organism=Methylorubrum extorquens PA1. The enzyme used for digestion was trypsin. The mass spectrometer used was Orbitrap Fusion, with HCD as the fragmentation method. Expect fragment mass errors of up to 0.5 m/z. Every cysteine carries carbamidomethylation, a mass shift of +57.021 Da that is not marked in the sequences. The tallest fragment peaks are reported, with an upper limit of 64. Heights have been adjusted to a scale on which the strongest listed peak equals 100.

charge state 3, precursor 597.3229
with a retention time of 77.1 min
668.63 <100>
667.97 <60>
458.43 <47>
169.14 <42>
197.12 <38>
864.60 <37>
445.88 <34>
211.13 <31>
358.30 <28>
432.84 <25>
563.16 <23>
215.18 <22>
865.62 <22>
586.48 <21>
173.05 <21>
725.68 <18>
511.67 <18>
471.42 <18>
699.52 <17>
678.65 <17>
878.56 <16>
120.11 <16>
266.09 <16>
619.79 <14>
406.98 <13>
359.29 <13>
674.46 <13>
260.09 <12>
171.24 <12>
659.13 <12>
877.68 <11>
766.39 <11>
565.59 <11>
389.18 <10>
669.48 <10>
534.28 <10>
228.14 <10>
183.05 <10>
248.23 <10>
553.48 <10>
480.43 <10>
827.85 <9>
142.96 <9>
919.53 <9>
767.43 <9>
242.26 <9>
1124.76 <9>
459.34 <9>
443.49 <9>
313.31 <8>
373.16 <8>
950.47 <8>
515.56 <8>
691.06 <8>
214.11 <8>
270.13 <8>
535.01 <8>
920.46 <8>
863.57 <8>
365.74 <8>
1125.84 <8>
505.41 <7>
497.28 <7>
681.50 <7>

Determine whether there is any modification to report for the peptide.
Nope.

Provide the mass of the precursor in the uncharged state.
1788.947 Da, i.e. (m/z − 1.00728) × 3.

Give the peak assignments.
248.23 y2 +TK | 458.43 y4 +PI | 864.60 y8 | 432.84 y8 2+ | 1124.76 y10 +FL | 563.16 y10 2+ | 619.79 y11 2+ +L | 667.97 y12 2+ +P | 445.88 y12 3+ | 766.39 y14 2+ +PV | 173.05 b2 +DG | 260.09 b3 +S | 553.48 b6 +PVP | 242.26 b3-H2O | 120.11 imm. F | 459.34 y4 13C | 865.62 y8 13C | 1125.84 y10 13C

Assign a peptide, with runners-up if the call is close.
{"DGSPVPLFLPHGDPITK": 0.99}

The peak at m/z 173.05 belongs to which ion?
m/z 173.05 is due to b2, that is, the first 2 residues (DG), charge 1+.

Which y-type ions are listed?
y2, y4, y8, y10, y11, y12 and y14.

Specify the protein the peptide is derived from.
ABC transporter permease (BK022_09145, A0A1S1P1R1), residues 107 to 123 (other genes whose proteins hold it: 1).